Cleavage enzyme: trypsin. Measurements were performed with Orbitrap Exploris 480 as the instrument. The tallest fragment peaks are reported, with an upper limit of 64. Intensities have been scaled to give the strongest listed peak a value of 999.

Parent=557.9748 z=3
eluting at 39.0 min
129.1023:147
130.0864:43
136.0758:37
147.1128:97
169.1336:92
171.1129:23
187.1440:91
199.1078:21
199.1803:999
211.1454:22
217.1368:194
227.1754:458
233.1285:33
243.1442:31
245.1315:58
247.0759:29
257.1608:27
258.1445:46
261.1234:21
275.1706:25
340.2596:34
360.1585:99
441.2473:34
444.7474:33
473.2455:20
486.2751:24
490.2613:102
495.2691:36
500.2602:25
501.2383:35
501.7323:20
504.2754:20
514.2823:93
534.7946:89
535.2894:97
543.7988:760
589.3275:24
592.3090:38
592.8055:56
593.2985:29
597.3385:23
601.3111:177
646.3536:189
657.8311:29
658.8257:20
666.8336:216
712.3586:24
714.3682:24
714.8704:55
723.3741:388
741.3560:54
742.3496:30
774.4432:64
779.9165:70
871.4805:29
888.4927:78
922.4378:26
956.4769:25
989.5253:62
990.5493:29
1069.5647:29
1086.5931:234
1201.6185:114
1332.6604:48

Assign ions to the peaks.
129.1023 y1-H2O | 130.0864 y1-NH3 | 147.1128 y1 | 171.1129 int PT-CO | 199.1078 int PT | 199.1803 a2 | 217.1368 int IM-CO | 227.1754 b2 | 243.1442 int NK | 245.1315 int IM | 247.0759 int MD | 257.1608 y2-H2O | 258.1445 y2-NH3 | 275.1706 y2 | 340.2596 b3 | 360.1585 int IMD | 441.2473 int PTNK | 444.7474 y9^2 | 473.2455 int IIMD | 490.2613 y5 | 495.2691 y10^2 | 534.7946 y11-H2O^2 | 535.2894 y11-NH3^2 | 543.7988 y11^2 | 589.3275 y6 | 592.3090 y12-H2O^2 | 592.8055 y12-NH3^2 | 597.3385 int PTNKGV | 601.3111 y12^2 | 646.3536 y7 | 657.8311 y13-H2O^2 | 666.8336 y13^2 | 714.3682 y14-H2O^2 | 714.8704 y14-NH3^2 | 723.3741 y14^2 | 774.4432 y8 | 779.9165 y15^2 | 888.4927 y9 | 989.5253 y10 | 1069.5647 y11-NH3 | 1086.5931 y11 | 1201.6185 y12 | 1332.6604 y13

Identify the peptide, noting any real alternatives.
{"IIIMDPTNKGVGGTQK": "very high, 99%"}

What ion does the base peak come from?
At m/z 199.1803: a2, corresponding to the first 2 residues (II), charge 1+, minus CO.

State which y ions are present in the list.
y1, y2, y5, y6, y7, y8, y9, y10, y11, y12, y13, y14 and y15.

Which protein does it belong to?
Complement C3 (LOC127354389, A0A8C4HN87), residues 927 to 942.

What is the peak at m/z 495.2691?
The peak at m/z 495.2691 comes from y10^2, that is, the last 10 residues (TNKGVGGTQK), charge 2+.